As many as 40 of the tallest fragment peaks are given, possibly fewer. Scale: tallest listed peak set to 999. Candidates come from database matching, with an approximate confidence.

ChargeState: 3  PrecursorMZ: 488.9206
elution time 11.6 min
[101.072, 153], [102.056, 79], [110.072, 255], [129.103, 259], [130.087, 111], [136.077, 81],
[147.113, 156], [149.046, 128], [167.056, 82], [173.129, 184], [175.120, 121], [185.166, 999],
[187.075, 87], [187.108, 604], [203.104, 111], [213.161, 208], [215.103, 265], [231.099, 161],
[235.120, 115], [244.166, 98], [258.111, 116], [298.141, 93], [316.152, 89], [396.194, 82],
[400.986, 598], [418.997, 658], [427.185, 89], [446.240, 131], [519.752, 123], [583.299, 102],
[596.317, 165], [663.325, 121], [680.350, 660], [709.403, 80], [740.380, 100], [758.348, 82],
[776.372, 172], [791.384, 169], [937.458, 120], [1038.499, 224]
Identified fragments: y1 147.113, y4 446.240, y5 583.299, y6 680.350, y8 937.458, y9 1038.499, y9++ 519.752, b2 213.161, y1-H2O 129.103, y1-NH3 130.087, y6-NH3 663.325, y7-NH3 791.384, y7-NH3++ 396.194, a2 185.166, int VD-CO 187.108, int TE-CO 203.104, int VD 215.103, int TE 231.099, int PH 235.120, int EQ 258.111, int DVT-H2O 298.141, int DVT 316.152, imm Q 101.072, imm E 102.056, imm H 110.072
Proposed peptide: LVDVTEQPHANNK, near certain, 99%
Elemental formula: C62H101N19O22
Theoretical neutral mass: 1463.7369 Da
Mass error: +2.1 ppm
Matched intensity: 67%
Bond coverage: 7 of 12
Protein match: Small ribosomal subunit protein mS23 (RSM25, P40496)
Species: Saccharomyces cerevisiae
Neutral mass: 1463.740 Da
Order not shown by the fragments: L1-V2, D3-V4, E6-Q7, A10-N12

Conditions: The sample was taken from Saccharomyces cerevisiae. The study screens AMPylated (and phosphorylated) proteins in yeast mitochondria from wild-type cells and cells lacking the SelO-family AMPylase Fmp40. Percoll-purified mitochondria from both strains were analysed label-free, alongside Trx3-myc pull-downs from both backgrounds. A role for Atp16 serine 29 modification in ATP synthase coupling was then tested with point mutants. Recorded for this sample: material: mitochondria; genotype: fmp40 deletion; method: Orbitrap Exploris 480, DDA positive mode. The peptides result from digestion with trypsin. The fragmentation method was HCD.